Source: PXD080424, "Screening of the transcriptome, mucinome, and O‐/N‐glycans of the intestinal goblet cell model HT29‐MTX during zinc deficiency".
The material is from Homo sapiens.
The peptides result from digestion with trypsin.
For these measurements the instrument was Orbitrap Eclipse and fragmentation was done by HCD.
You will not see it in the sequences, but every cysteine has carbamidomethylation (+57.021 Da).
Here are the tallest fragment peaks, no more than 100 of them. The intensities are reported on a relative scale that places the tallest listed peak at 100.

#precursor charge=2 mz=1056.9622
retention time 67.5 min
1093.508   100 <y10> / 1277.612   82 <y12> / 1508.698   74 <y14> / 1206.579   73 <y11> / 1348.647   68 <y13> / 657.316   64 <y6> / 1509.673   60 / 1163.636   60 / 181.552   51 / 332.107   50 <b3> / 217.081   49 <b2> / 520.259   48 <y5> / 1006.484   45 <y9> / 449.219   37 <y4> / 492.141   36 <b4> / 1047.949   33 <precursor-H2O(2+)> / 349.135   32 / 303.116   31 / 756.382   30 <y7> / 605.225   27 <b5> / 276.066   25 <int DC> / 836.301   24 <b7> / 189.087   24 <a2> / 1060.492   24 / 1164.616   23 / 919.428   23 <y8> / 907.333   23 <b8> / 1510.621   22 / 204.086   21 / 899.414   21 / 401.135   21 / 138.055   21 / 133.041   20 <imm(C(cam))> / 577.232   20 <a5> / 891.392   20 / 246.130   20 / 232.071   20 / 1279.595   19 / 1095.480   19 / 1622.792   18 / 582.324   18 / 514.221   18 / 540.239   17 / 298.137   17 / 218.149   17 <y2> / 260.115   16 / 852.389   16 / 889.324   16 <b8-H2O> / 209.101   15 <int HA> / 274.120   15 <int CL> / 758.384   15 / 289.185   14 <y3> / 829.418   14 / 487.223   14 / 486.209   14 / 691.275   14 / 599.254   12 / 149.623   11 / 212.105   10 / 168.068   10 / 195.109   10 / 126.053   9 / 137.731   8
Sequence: SEDCLCAALSSYVHACAAK
P(correct): 99%
Molecular formula: C86H137N25O31S3
Share of listed intensity explained: 59%
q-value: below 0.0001
Observed mass: 2111.910 Da
Residues the ladder does not order: S1-E2, A18-K19